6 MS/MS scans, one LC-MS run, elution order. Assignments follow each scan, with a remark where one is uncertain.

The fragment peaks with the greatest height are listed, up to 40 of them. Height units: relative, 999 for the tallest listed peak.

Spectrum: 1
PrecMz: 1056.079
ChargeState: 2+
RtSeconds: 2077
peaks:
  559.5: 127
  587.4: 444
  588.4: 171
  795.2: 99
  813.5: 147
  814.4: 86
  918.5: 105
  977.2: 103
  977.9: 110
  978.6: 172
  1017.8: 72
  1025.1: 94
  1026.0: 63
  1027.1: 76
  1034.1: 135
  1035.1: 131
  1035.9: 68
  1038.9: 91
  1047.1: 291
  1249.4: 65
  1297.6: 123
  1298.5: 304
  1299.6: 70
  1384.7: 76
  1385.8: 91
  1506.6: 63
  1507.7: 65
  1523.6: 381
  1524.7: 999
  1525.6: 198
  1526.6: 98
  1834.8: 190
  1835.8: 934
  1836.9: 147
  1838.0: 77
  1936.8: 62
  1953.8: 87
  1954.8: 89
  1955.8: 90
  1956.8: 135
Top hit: [TMT6plex]-K[TMT6plex]PEGTINSVGFMDTR picked at isotope +1
Match probability: 0.85
Could also be: n/a
PTMs: a TMT 6/10/11-plex tag on the N-terminus and a TMT 6/10/11-plex tag on K1; Intensity explained: 30%; From protein: Signal-induced proliferation-associated 1-like protein 1 (Sipa1l1, Q8C0T5); Organism: Mus musculus; Measured neutral mass: 2110.143 Da (M+1 peak)
Peak assignments: [(587.4, "b1"), (1523.6, "y14"), (1834.8, "b13"), (588.4, "b1 13C"), (813.5, "b3"), (559.5, "a1"), (1297.6, "y12"), (918.5, "b13^2"), (795.2, "b11^2"), (814.4, "b3 13C"), (1384.7, "b9"), (1507.7, "y14-17 13C"), (1506.6, "y14-17")]

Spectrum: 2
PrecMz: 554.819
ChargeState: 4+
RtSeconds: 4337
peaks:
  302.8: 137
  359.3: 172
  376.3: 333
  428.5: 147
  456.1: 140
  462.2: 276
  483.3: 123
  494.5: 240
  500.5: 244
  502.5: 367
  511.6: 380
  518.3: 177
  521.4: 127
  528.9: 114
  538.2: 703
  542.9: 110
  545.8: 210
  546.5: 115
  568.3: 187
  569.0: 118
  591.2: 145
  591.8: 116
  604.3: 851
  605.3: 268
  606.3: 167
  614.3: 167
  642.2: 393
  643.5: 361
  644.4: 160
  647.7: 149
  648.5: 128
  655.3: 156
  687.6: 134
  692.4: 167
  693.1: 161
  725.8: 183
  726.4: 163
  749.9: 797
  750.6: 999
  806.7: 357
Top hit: [TMT6plex]-K[TMT6plex]TSFVNFTDIC[Nethylmaleimide]K[TMT6plex] picked at isotope +1
Match probability: 0.99
Could also be: n/a
PTMs: a TMT 6/10/11-plex tag on the N-terminus, a TMT 6/10/11-plex tag on K1, N-ethylmaleimide on C11 and a TMT 6/10/11-plex tag on K12; Intensity explained: 40%; From protein: Eukaryotic translation initiation factor 2 subunit 2 (Eif2s2, Q99L45); Organism: Mus musculus; Measured neutral mass: 2215.247 Da (M+1 peak)
Peak assignments: [(604.3, "y2"), (749.9, "b9^2"), (642.2, "b7^2"), (511.6, "b5^2"), (806.7, "b10^2"), (376.3, "y1"), (605.3, "y2 13C"), (568.3, "b6^2"), (359.3, "y3^2 or y1-17"), (692.4, "b8^2"), (647.7, "y8^2"), (302.8, "y2^2")]

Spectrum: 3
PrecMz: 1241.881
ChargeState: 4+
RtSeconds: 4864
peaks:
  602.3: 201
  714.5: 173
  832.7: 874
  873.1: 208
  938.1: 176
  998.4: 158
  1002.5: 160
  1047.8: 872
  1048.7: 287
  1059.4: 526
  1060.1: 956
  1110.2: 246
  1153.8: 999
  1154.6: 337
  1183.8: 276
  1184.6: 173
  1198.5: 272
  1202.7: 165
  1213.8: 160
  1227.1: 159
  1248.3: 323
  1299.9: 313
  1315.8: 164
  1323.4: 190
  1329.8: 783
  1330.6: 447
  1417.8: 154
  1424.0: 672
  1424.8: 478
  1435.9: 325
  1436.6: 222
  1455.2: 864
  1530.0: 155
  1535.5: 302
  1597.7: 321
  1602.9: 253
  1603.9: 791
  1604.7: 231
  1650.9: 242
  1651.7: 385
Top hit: [TMT6plex]-DQEPIGEMK[TMT6plex]EEEEDTFEYPDTTIDLSHLQSQRPLQK[TMT6plex] picked at isotope +1
Match probability: 0.90
Could also be: n/a
PTMs: a TMT 6/10/11-plex tag on the N-terminus, a TMT 6/10/11-plex tag on K9 and a TMT 6/10/11-plex tag on K36; Intensity explained: 49%; From protein: Ribosome quality control complex subunit NEMF (Nemf, Q8CCP0); Organism: Mus musculus; Measured neutral mass: 4963.495 Da (M+1 peak)
Peak assignments: [(1153.8, "y18^2"), (832.7, "y12^2"), (1047.8, "y16^2"), (1329.8, "b18^2"), (1424.0, "y22^2"), (1059.4, "b14^2"), (1435.9, "b20^2"), (1248.3, "b17^2"), (1299.9, "y20^2"), (1183.8, "b16^2"), (1110.2, "b15^2"), (1650.9, "b24^2"), (873.1, "b11^2"), (602.3, "b3"), (714.5, "y4"), (1213.8, "y8"), (998.4, "b7 or y6")]

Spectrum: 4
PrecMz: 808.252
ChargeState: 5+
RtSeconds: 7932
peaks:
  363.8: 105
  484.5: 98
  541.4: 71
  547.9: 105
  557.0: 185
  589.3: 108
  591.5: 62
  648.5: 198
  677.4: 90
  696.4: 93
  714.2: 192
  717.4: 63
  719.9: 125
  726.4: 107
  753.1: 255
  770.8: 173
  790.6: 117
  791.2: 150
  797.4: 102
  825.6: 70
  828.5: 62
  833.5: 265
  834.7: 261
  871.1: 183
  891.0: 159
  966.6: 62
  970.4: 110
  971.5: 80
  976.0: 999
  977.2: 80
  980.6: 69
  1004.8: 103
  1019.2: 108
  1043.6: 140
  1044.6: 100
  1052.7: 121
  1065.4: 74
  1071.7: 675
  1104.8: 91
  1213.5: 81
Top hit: [TMT6plex]-LMDHVGTEPSMK[TMT6plex]EDQVIQLMNTIFSK[TMT6plex]K[TMT6plex] picked at isotope +1
Match probability: 0.90
Could also be: n/a
PTMs: a TMT 6/10/11-plex tag on the N-terminus, a TMT 6/10/11-plex tag on K12, a TMT 6/10/11-plex tag on K26 and a TMT 6/10/11-plex tag on K27; Intensity explained: 66%; From protein: Dolichyl-diphosphooligosaccharide--protein glycosyltransferase subunit 2 (Rpn2, Q9DBG6); Organism: Mus musculus; Measured neutral mass: 4036.224 Da (M+1 peak)
Peak assignments: [(976.0, "y19^3"), (1071.7, "y22^3"), (833.5, "b18^3"), (753.1, "b16^3"), (648.5, "y7^2"), (557.0, "b8^2"), (770.8, "y9^2"), (891.0, "y11^2"), (719.9, "b15^3"), (790.6, "b17^3"), (589.3, "b3"), (726.4, "b4"), (363.8, "b4^2"), (1004.8, "y13^2"), (797.4, "a5"), (484.5, "y4^2"), (677.4, "b14^3"), (1065.4, "y22-18^3"), (825.6, "b5"), (591.5, "y6^2"), (966.6, "b7-17")]

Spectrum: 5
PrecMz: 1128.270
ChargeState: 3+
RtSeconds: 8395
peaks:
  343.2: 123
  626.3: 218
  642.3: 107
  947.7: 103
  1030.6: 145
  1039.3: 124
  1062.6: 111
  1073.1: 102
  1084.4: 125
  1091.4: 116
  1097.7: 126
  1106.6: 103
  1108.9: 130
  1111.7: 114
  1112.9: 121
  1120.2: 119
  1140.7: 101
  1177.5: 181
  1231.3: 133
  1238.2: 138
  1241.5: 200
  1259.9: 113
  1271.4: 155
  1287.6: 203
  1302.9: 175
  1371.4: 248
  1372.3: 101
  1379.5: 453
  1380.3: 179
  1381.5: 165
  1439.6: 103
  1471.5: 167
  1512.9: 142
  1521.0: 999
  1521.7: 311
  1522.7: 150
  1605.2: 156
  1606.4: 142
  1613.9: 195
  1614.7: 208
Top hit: [TMT6plex]-LPAN[Deamidated]ALLGEENK[TMT6plex]GFYYLMQELPQER
Match probability: 0.45
Could also be: [TMT6plex]-LPANALLGEEN[Deamidated]K[TMT6plex]GFYYLMQELPQER - 0.25
Measured neutral mass: 3381.788 Da
Peak assignments under the best match: [(1521.0, "y24^2"), (1379.5, "y21^2"), (1371.4, "b20^2"), (626.3, "b4"), (1287.6, "y19^2"), (1177.5, "b17^2"), (1605.2, "b24^2"), (1030.6, "y8 or b15-17^2"), (1039.3, "b15^2"), (343.2, "b1"), (1111.7, "b16-18^2"), (642.3, "y5"), (1073.1, "y15^2")]

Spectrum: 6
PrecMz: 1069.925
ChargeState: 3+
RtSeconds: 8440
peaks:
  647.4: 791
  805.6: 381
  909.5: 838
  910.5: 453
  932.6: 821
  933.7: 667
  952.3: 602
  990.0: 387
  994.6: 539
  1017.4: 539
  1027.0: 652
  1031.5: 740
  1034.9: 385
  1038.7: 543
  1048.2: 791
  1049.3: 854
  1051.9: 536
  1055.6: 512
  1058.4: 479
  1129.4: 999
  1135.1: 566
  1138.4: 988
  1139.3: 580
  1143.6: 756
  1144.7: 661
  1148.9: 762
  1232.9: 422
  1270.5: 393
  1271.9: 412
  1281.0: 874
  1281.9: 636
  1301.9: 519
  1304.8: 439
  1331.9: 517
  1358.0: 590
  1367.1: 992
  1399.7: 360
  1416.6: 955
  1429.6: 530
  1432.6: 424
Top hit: [TMT6plex]-HQMALVPC[Nethylmaleimide]VLTLN[Deamidated]QDGTVWVTAVK[TMT6plex]
Match probability: 0.20
Could also be: [TMT6plex]-HQ[Deamidated]MALVPC[Nethylmaleimide]VLTLNQDGTVWVTAVK[TMT6plex] - 0.15; [TMT6plex]-HQMALVPC[Nethylmaleimide]VLTLNQ[Deamidated]DGTVWVTAVK[TMT6plex] - 0.15; [TMT6plex]-HQMALVPC[Nethylmaleimide]VLTLNQDGTVWVTAVK[TMT6plex] picked at isotope +1 - 0.05
Measured neutral mass: 3206.753 Da
Peak assignments under the best match: [(1367.1, "b22^2"), (909.5, "b6"), (932.6, "y6"), (647.4, "y4"), (1031.5, "y7"), (1038.7, "b16^2"), (1331.9, "b21^2"), (910.5, "b6 13C"), (1304.8, "y10"), (1432.6, "y11")]

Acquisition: Origin (species): Mus musculus. Enzyme: trypsin. Instrument used: LTQ Orbitrap Velos. Fragmentation used: CID. Expect fragment mass errors of up to 0.5 m/z.